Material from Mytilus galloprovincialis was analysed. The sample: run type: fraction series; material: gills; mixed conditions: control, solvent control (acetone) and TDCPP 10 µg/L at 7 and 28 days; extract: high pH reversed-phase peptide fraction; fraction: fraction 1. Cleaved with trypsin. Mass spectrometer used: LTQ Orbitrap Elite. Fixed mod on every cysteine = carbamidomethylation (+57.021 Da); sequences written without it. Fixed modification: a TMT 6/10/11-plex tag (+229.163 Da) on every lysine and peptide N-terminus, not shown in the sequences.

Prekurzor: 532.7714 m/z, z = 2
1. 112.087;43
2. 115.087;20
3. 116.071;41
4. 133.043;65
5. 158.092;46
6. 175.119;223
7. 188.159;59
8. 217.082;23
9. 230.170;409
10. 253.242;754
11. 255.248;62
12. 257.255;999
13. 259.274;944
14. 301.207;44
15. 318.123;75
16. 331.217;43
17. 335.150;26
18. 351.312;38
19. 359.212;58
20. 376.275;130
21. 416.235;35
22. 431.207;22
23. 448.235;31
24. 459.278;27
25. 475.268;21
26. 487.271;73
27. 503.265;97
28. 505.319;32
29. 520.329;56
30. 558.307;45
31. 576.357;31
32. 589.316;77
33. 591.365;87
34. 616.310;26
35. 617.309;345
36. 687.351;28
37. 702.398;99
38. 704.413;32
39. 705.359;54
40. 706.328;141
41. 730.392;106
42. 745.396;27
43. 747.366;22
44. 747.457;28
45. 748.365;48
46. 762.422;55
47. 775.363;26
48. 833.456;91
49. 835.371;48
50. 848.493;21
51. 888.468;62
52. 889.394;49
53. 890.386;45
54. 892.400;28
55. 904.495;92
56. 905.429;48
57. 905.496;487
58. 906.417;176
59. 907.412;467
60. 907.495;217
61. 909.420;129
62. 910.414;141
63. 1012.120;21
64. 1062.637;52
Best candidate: EGSNLCR, almost certain, 98%
Formula: C39[13C]4H74N13[15N]O15S | Matched intensity: 25% | Observed mass: 1063.528 Da | Order not shown by the fragments: none
Annotation: 112.087 (Imm-R-NH3), 133.043 (Imm-C(cam)), 158.092 (y1-NH3), 175.119 (y1), 230.170 (whole tag), 318.123 (y2-NH3), 331.217 (a1), 335.150 (y2), 359.212 (b1), 416.235 (b2), 431.207 (y3-NH3), 448.235 (y3), 475.268 (a3), 503.265 (b3), 589.316 (a4), 617.309 (b4), 702.398 (a5), 706.328 (y6), 730.392 (b5)